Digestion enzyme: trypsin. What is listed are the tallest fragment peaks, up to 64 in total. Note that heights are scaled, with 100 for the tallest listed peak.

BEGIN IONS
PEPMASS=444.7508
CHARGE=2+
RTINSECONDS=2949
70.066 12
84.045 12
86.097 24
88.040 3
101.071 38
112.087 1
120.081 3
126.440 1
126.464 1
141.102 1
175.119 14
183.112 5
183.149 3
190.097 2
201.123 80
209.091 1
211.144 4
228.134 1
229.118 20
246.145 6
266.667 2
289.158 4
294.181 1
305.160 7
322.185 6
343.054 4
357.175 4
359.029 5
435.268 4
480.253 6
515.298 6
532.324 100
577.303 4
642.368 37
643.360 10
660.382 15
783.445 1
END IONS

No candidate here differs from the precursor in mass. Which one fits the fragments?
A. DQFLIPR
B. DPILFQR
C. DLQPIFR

C, i.e. DLQPIFR.

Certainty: 0.99
Fragment ions:
- 532.324: y4
- 201.123: a2
- 101.071: Q immonium
- 86.097: L/I immonium
- 229.118: b2
- 660.382: y5
- 175.119: y1
- 84.045: Q-NH3 immonium
- 70.066: P immonium
- 643.360: y5-NH3
- 305.160: y2-NH3
- 515.298: y4-NH3
- 322.185: y2
- 435.268: y3
- 357.175: b3
- 211.144: int PI
- 183.149: int PI-CO
- 120.081: F immonium
- 88.040: a1
- 266.667: y4++
- 112.087: R-NH3 immonium